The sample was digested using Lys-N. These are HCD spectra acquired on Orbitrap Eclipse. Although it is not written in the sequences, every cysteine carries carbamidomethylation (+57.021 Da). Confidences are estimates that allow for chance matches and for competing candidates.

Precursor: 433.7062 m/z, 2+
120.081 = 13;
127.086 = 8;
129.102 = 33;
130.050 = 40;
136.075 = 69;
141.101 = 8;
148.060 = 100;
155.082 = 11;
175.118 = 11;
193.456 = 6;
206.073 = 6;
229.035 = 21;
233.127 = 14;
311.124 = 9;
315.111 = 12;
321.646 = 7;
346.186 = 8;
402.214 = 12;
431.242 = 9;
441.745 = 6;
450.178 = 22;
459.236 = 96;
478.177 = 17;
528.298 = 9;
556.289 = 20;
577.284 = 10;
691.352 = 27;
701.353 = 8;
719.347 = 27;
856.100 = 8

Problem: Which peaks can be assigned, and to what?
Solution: 127.086 = int. GP-CO, 130.050 = y1-H2O, 136.075 = imm. Y, 148.060 = y1, 155.082 = int. GP, 311.124 = y2, 315.111 = int. CGP, 402.214 = b3, 431.242 = a4, 459.236 = b4, 528.298 = a5, 556.289 = b5, 691.352 = a6, 719.347 = b6

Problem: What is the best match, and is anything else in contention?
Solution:
- KLCGPYE	0.98

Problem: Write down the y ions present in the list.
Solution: y1 and y2.

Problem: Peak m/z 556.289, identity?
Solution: m/z 556.289 is b5: the first 5 residues (KLCGP), charge 1+.